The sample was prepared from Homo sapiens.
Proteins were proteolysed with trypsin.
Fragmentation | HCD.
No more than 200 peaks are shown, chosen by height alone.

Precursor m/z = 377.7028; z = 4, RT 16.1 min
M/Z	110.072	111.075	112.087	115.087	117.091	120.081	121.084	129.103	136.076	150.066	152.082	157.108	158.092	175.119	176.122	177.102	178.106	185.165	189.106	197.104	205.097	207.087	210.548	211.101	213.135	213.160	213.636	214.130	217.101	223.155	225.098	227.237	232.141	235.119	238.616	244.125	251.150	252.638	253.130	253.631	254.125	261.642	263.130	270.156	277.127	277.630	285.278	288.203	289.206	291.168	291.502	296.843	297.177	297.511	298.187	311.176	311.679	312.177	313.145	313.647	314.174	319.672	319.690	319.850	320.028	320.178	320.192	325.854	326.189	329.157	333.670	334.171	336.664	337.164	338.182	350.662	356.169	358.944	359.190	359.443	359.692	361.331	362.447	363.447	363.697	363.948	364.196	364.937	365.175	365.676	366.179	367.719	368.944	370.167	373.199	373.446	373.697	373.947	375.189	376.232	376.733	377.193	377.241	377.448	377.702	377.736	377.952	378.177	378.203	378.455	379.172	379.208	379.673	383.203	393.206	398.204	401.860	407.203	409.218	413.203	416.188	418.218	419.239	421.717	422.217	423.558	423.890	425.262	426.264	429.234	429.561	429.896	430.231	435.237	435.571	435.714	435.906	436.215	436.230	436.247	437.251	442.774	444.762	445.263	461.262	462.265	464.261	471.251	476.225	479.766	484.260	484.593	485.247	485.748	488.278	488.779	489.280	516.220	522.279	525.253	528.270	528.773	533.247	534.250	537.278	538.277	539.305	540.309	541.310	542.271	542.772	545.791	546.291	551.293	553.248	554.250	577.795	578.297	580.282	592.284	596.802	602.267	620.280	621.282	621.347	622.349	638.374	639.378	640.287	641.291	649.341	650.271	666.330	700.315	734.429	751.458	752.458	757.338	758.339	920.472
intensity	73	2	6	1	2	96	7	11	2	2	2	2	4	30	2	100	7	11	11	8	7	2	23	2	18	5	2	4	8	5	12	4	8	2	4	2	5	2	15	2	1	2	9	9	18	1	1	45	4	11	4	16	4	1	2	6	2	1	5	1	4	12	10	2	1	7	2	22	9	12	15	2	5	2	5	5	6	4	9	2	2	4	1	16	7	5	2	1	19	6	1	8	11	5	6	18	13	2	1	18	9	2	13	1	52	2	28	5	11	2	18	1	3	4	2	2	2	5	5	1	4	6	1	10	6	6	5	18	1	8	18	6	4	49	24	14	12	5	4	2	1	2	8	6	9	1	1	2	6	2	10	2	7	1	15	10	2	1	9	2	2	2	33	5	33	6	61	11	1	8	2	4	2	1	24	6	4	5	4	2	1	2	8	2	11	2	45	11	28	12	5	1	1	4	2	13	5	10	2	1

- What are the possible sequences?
    GFGRN(+0.98)SHLVNHLR (99%)

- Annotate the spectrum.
  175.119 y1, 288.203 y2, 425.262 y3, 213.135 y3++, 539.305 y4, 270.156 y4++, 638.374 y5, 319.690 y5++, 751.458 y6, 444.762 y7++, 296.843 y7+++, 488.278 y8++, 325.854 y8+++, 545.791 y9++, 435.237 y11+++, 484.260 y12+++, 363.447 y12++++, 205.097 b2, 418.218 b4, 533.247 b5, 620.280 b6, 757.338 b7, 435.714 b8++, 485.247 b9++, 542.271 b10++, 157.108 y1-H2O, 158.092 y1-NH3, 522.279 y4-NH3, 261.642 y4-NH3++, 621.347 y5-NH3, 311.176 y5-NH3++, 734.429 y6-NH3, 367.719 y6-NH3++, 436.247 y7-NH3++, 479.766 y8-NH3++, 537.278 y9-NH3++, 516.220 b5-NH3, 602.267 b6-H2O, 370.167 b7-H2O++, 177.102 a2, 592.284 a6, 373.199 precursor-H2O++++, 373.446 precursor-NH3++++, 377.702 precursor++++, 185.165 int LV-CO, 197.104 int SH-CO, 207.087 int SH-H2O, 213.160 int LV, 214.130 int GR, 223.155 int HL-CO, 225.098 int SH, 251.150 int HL, 329.157 int GRN(+0.98), 338.182 int SHL, 416.188 int GRN(+0.98)S, 437.251 int SHLV, 464.261 int HLVN, 476.225 int FGRN(+0.98), 110.072 imm. H, 112.087 imm. R-NH3, 120.081 imm. F, 111.075 imm. H isotope, 121.084 imm. F isotope, 176.122 y1 isotope, 178.106 a2 isotope, 213.636 y3++ isotope, 289.206 y2 isotope, 297.177 y7+++ isotope, 297.511 y7+++ 2nd isotope, 311.679 y5-NH3++ isotope, 326.189 y8+++ isotope, 363.697 y12++++ isotope, 363.948 y12++++ 2nd isotope, 364.196 y12++++ 3rd isotope, 373.697 precursor-NH3++++ isotope, 373.947 precursor-NH3++++ 2nd isotope, 377.952 precursor++++ isotope, 378.203 precursor++++ 2nd isotope, 378.455 precursor++++ 3rd isotope, 426.264 y3 isotope, 435.571 y11+++ isotope, 435.906 y11+++ 2nd isotope, 436.215 b8++ isotope, 445.263 y7++ isotope, 484.593 y12+++ isotope, 485.748 b9++ isotope, 488.779 y8++ isotope, 489.280 y8++ 2nd isotope, 534.250 b5 isotope, 540.309 y4 isotope, 541.310 y4 2nd isotope, 542.772 b10++ isotope, 546.291 y9++ isotope, 621.282 b6 isotope, 622.349 y5-NH3 isotope, 639.378 y5 isotope, 752.458 y6 isotope, 758.339 b7 isotope